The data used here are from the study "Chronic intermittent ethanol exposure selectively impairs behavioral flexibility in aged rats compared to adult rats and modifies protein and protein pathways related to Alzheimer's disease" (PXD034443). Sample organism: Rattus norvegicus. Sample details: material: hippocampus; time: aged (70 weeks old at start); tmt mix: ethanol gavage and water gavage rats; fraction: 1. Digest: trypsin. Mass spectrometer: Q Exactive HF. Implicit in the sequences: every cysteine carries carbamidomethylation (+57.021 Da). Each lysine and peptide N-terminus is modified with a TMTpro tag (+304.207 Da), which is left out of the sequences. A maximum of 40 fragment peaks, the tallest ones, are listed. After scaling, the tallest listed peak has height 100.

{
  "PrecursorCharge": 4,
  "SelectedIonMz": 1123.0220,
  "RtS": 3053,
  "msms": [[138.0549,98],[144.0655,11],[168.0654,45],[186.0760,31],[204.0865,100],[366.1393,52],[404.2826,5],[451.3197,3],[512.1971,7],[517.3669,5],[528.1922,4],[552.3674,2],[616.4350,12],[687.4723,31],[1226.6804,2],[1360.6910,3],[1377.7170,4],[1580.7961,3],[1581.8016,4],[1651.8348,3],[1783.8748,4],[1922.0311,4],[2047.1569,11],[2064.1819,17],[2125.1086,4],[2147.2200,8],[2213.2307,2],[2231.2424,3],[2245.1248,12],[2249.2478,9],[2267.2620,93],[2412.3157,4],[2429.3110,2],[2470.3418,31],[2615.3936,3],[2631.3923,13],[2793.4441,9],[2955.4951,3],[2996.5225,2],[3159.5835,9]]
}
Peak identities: 451.3197 = y1 | 552.3674 = y2 | 1377.7170 = y10 | 404.2826 = b1 | 517.3669 = b2 | 616.4350 = b3 | 687.4723 = b4 | 1360.6910 = y10-17 | 138.0549 = oxonium HexNAc fragment | 144.0655 = oxonium HexNAc fragment | 168.0654 = oxonium HexNAc-2H2O | 186.0760 = oxonium HexNAc-H2O | 204.0865 = oxonium HexNAc | 366.1393 = oxonium HexHexNAc | 512.1971 = oxonium HexHexNAcFuc | 528.1922 = oxonium Hex2HexNAc | 2064.1819 = Y0 | 2267.2620 = Y1 | 2470.3418 = Y2
Possible peptides:
- VLVAPPSEEANTTK plus an N-glycan near 2425 Da; its composition is open	90%